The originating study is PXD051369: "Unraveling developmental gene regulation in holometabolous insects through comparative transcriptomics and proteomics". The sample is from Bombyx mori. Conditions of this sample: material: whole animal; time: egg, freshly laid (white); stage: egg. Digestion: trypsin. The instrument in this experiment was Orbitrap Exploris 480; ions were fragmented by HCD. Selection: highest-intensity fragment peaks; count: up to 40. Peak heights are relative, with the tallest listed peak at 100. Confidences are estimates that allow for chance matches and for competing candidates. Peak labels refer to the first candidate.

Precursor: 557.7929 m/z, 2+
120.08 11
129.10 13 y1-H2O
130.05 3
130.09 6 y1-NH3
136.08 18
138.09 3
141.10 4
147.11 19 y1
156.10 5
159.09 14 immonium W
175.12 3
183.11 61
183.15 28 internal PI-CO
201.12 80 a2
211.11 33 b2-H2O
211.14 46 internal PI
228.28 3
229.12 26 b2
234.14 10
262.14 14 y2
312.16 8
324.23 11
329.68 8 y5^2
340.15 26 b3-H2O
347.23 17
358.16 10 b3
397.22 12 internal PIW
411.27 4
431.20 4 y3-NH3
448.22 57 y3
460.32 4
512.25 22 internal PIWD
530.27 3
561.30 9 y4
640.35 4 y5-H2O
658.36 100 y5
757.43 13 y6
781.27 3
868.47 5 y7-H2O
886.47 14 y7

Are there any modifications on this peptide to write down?
None.

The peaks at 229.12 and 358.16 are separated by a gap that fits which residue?
That is a gap of 129.04, so it matches glutamate (E) (residue mass 129.04).

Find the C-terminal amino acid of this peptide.
K = lysine.

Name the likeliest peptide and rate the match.
#1 EVEVPIWDK 0.99

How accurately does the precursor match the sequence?
Referenced to the computed m/z of 557.7926, the error is +0.6 ppm.

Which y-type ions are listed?
y1, y2, y3, y4, y5, y6 and y7.